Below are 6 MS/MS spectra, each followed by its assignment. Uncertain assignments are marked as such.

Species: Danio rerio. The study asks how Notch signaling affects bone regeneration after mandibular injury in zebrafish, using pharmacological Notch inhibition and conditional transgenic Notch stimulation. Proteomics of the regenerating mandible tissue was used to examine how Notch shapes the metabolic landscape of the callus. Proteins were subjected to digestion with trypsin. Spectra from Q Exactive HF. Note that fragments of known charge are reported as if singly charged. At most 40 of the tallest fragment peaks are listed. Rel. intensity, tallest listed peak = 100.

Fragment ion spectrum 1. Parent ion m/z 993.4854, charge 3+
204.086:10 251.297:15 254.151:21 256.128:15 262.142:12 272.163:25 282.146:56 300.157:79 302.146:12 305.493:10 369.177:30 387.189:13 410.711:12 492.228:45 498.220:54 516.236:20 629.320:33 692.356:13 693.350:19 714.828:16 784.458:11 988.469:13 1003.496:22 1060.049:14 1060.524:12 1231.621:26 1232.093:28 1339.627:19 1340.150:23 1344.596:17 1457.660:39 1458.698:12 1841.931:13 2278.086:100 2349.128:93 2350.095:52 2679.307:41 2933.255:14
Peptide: DALSERPDTFPVGQDITTELETAVGC(cam)R picked at isotope +1
Probability: 0.25
Could also be: none of these (0.75)
Peaks accounted for:
mz,ion
254.151,int PVG
272.163,a3
282.146,b3-H2O
300.157,b3
369.177,b4-H2O
387.189,b4
498.220,b5-H2O
516.236,b5
693.350,b13^2
988.469,y18-NH3^2
1231.621,y22^2
1339.627,y24^2

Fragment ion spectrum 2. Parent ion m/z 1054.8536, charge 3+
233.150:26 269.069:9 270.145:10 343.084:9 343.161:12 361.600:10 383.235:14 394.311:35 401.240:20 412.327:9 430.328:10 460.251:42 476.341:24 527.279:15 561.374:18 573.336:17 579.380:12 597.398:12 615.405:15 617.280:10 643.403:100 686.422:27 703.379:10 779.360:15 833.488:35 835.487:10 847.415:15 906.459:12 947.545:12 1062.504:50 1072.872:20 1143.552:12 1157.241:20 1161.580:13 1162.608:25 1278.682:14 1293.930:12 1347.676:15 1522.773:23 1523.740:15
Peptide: ADGVALSYVDFTASIEGTSDSELFLLNAAGK picked at isotope +1
Probability: 0.90
Peaks accounted for:
mz,ion
343.161,b4
460.251,y5
527.279,b6
573.336,y6
686.422,y7
833.488,y8
1143.552,y22^2
1347.676,y13-NH3
1522.773,y15

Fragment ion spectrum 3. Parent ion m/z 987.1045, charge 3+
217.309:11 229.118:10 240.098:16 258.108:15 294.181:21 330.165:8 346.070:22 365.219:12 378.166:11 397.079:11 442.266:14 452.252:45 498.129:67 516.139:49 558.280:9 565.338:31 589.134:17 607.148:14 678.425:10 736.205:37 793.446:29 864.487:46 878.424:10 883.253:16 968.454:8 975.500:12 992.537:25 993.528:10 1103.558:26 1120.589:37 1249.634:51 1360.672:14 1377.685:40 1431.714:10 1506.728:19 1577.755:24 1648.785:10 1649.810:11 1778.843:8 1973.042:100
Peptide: C(pyrocam)DSC(cam)TFEVTVEAAEQEQQADILSAFK
Probability: 0.70
Could also be: none of these (0.30)
Peaks accounted for:
mz,ion
229.118,int EV
240.098,int EQ-H2O
258.108,int EQ
294.181,y2
330.165,int EVT
346.070,b3
365.219,y3
378.166,int TFE
452.252,y4
565.338,y5
589.134,b5-H2O
607.148,b5
678.425,y6
736.205,b6-H2O
793.446,y7
864.487,y8
883.253,b7
975.500,y9-NH3
992.537,y9
1103.558,y20^2
1120.589,y10
1249.634,y11
1360.672,y12-NH3
1377.685,y12
1506.728,y13
1577.755,y14
1648.785,y15

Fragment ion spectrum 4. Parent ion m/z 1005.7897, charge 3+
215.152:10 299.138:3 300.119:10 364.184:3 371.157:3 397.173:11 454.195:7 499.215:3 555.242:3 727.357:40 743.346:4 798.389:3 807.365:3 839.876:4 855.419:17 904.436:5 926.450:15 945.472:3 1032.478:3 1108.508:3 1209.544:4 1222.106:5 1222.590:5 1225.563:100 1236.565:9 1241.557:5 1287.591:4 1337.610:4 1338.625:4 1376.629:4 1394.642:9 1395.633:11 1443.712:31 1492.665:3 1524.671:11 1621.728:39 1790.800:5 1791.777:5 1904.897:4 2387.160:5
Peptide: GAP(ox)GPP(ox)GPSGPQGFTGPP(ox)GEP(ox)GEAGAP(ox)GPMGPR
Probability: 0.25
Could also be: GAP(ox)GPP(ox)GPSGPQGFTGPP(ox)GEP(ox)GEAGAPGPM(ox)GPR (0.05); none of these (0.70)
The fragments leave the site open.
Peaks accounted for, taking the likeliest candidate:
mz,ion
299.138,b4
300.119,int P(ox)GE
364.184,y7^2
371.157,int P(ox)GEA
397.173,int PP(ox)GE
499.215,int P(ox)GEAGA
727.357,y7
798.389,y8
807.365,b10
839.876,y18^2
855.419,y9
926.450,y10
1032.478,b12
1225.563,y13
1236.565,b14
1337.610,b15
1376.629,b16-H2O
1394.642,b16
1524.671,y16
1621.728,y17
1790.800,b20

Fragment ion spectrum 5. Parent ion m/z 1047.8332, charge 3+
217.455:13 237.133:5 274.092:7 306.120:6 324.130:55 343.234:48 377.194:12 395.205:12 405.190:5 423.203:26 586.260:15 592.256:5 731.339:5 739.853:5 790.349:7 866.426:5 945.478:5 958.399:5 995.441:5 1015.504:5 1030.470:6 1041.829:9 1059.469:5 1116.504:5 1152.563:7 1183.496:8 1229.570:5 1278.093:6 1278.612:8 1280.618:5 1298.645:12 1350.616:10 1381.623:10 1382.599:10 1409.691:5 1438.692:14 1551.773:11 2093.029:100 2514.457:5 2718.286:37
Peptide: EGHVYGFGLSNYHQLGTQSTNTC(cam)FVPVK picked at isotope +1
Probability: 0.35
Could also be: EGHVYGFGLSNYHQ(deam)LGTQSTNTC(cam)FVPVK (0.25); EGHVYGFGLSN(deam)YHQLGTQSTNTC(cam)FVPVK (0.25); none of these (0.15)
Peaks accounted for, taking the likeliest candidate:
mz,ion
237.133,int HV
306.120,b3-H2O
324.130,b3
343.234,y3
395.205,a4
405.190,b4-H2O
423.203,b4
586.260,b5
731.339,b13^2
790.349,b7
1041.829,prec-NH3^3
1152.563,y10
1280.618,y11
1438.692,y13
1551.773,y14
2718.286,y24

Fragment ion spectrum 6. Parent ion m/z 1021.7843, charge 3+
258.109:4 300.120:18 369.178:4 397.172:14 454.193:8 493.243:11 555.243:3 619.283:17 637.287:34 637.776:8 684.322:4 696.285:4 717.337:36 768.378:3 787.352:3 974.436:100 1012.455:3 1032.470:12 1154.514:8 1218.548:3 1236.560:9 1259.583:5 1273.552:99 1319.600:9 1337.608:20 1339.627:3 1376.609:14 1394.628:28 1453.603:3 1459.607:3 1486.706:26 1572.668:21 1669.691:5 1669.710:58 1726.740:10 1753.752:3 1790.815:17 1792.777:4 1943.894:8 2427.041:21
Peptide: GPP(ox)GPAGSP(ox)GPQGFTGPP(ox)GEP(ox)GEP(ox)GSP(ox)GPMGSR
Probability: 0.35
Could also be: none of these (0.65)
Peaks accounted for:
mz,ion
258.109,int GSP(ox)
300.120,int P(ox)GE
369.178,int TGPP(ox)
397.172,int PP(ox)GE
493.243,b6
619.283,b8-H2O
637.287,b8
717.337,y7
787.352,y8-NH3
974.436,y10
1032.470,b12
1218.548,b14-H2O
1236.560,b14
1273.552,y13
1319.600,b15-H2O
1337.608,b15
1376.609,b16-H2O
1394.628,b16
1459.607,y15
1572.668,y16
1669.710,y17
1726.740,y18
1790.815,b20
2427.041,y25